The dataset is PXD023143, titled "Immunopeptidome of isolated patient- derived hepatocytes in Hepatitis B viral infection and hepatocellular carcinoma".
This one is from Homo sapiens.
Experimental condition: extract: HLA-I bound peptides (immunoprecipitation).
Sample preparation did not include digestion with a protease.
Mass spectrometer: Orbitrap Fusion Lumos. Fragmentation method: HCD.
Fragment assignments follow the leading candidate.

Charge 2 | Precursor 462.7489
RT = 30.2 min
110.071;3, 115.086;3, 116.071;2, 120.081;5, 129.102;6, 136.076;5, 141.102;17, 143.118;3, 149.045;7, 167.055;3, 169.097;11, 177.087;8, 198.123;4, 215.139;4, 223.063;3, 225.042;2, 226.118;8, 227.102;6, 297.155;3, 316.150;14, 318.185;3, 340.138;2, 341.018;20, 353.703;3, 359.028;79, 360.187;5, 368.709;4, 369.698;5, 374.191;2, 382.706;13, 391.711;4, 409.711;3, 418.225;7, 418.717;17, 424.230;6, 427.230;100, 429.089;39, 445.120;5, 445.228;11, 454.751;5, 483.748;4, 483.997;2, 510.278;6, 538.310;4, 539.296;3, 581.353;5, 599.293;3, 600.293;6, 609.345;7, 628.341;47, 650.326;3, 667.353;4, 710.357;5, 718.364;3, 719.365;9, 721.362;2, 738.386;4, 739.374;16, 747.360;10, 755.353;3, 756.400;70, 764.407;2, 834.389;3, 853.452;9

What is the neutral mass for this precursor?
The expression (m/z − 1.00728) × 2 evaluates to 923.483 Da.

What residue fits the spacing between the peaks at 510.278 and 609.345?
The peaks are 99.067 apart, matching valine (V) with residue mass 99.068.

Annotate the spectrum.
316.15 y3 | 628.34 y6 | 756.40 y7 | 853.45 y8 | 427.23 y8++ | 169.10 b2 | 297.16 b3 | 510.28 b5 | 609.35 b6 | 353.70 b7++ | 418.23 b8++ | 738.39 y7-H2O | 739.37 y7-NH3 | 369.70 y7-H2O++ | 418.72 y8-NH3++ | 409.71 b8-NH3++ | 141.10 a2 | 581.35 a6 | 198.12 internal PQ-CO | 226.12 internal PQ | 227.10 internal PE | 538.31 internal PQGRV

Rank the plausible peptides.
APQGRVPEA (0.99)

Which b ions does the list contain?
b2, b3, b5, b6, b7 and b8.

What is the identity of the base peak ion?
m/z 427.230 is identified as y8++, representing the last 8 residues (PQGRVPEA), charge 2+.

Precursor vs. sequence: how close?
Expected m/z 462.7485; deviation +0.8 ppm.

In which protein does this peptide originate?
Gelsolin (GSN, P06396), residues 39 to 47.